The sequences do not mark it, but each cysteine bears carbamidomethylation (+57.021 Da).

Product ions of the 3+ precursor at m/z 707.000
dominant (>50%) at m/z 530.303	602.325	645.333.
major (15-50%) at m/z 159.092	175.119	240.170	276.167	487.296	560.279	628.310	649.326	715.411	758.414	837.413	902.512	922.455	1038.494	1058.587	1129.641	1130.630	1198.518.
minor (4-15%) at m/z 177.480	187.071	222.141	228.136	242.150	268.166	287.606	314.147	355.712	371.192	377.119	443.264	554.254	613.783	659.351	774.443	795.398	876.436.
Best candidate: GESVLHDVSNCYIDSPK[Carbamyl]R
Certainty: high
PTMs: carbamylation on K17
Calculated mass: 2117.9800 Da
Bond coverage: 9 of 17
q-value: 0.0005
Neutral mass: 2117.978 Da
Residues the ladder does not order: G1-E2, S3-V8, S9-N10, P16-K17
Marked peaks: 645.333 = y5, 530.303 = y4, 758.414 = y6, 1198.518 = b11, 175.119 = y1, 837.413 = b8, 628.310 = y5-NH3, 1038.494 = b10, 222.141 = y3^2, 187.071 = b2, 371.192 = y6-NH3^2

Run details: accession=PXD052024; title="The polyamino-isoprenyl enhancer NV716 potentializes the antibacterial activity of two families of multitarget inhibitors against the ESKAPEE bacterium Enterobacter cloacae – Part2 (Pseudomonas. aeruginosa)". Sample organism: Pseudomonas aeruginosa BWHPSA046. Recorded for this sample: strain: PAO1; material: total cell lysate; extract: streptavidin enrichment of desthiobiotin-clicked proteins. Enzyme used for proteolysis: trypsin. Run on Q Exactive Plus. Fragments with a clear isotope pattern were recalculated as singly charged ions.